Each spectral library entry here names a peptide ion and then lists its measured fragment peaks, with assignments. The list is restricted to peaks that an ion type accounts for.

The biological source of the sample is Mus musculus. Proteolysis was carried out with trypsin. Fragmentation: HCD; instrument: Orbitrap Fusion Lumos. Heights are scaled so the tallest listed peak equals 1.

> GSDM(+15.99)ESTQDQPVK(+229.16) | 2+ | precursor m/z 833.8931
230.170=0.13 (whole tag)
260.088=0.05 (b3)
263.069=0.08 (int(DM(+15.99)))
277.085=0.07 (int(M(+15.99)E))
376.276=0.49 (y1)
389.112=0.05 (b4-H2O)
392.112=0.06 (int(DM(+15.99)E))
407.125=0.05 (b4)
475.345=0.11 (y2)
518.156=0.06 (b5-H2O)
536.164=0.06 (b5)
572.397=1.00 (y3)
682.446=0.10 (y4-H2O)
683.429=0.29 (y4-NH3)
700.455=0.20 (y4)
815.482=0.19 (y5)
926.514=0.07 (y6-NH3)
943.542=0.14 (y6)
1044.585=0.11 (y7)
1131.618=0.18 (y8)
How sure: high, 99%

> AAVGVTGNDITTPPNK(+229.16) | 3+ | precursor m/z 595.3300
143.081=0.04 (b2)
157.097=0.03 (int(VG))
171.113=0.04 (int(AV))
201.123=0.03 (int(VT))
212.103=0.03 (int(PN))
228.134=0.05 (int(AVG))
230.077=0.03 (int(ND))
230.170=0.17 (whole tag)
242.150=0.04 (b3)
258.145=0.04 (int(GVT))
271.176=0.03 (a4)
273.119=0.02 (int(TGN))
285.676=0.05 (y3-NH3++)
287.099=0.05 (int(GND))
294.189=0.40 (y3++)
299.171=0.12 (b4)
327.202=0.02 (int(AVGV))
342.716=0.73 (y4++)
370.245=0.04 (a5)
376.276=0.24 (y1)
388.146=0.22 (int(TGND))
398.239=0.05 (b5)
473.291=0.04 (y2-NH3)
490.319=0.36 (y2)
499.287=0.03 (b6)
570.343=0.03 (y3-NH3)
587.371=1.00 (y3)
684.424=0.75 (y4)
785.378=0.06 (b9)
785.471=0.07 (y5)
886.518=0.06 (y6)
How sure: high, 99%